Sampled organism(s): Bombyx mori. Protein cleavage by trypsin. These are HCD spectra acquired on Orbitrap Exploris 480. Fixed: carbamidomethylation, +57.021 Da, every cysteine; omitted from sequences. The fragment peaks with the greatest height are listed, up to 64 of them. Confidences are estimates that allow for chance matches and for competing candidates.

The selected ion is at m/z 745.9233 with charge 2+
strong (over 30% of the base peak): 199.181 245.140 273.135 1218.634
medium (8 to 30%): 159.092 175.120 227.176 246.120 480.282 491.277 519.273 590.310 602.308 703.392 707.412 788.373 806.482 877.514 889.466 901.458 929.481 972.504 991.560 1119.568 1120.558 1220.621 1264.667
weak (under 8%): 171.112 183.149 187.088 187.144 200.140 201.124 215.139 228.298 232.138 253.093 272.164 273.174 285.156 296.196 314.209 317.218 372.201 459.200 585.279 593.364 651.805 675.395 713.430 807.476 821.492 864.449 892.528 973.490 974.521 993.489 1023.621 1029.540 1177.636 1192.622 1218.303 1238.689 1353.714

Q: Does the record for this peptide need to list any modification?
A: No modifications to list.

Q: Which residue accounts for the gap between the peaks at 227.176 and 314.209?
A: They sit 87.033 apart, and that matches serine (S) (residue mass 87.032).

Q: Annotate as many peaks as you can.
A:
- 159.092: immonium W
- 199.181: a2
- 227.176: b2
- 285.156: int. NAV
- 296.196: b3-H2O
- 314.209: b3
- 317.218: y3
- 459.200: int. SWNA
- 480.282: y4
- 593.364: y5
- 707.412: y6
- 806.482: y7
- 877.514: y8
- 974.521: y9-NH3
- 991.560: y9
- 1177.636: y10
- 1264.667: y11

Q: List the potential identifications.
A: {"LLSWNAVNLYGLK": 0.99}

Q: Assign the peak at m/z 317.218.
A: Assignment for m/z 317.218: y3, i.e. the last 3 residues (GLK), charge 1+.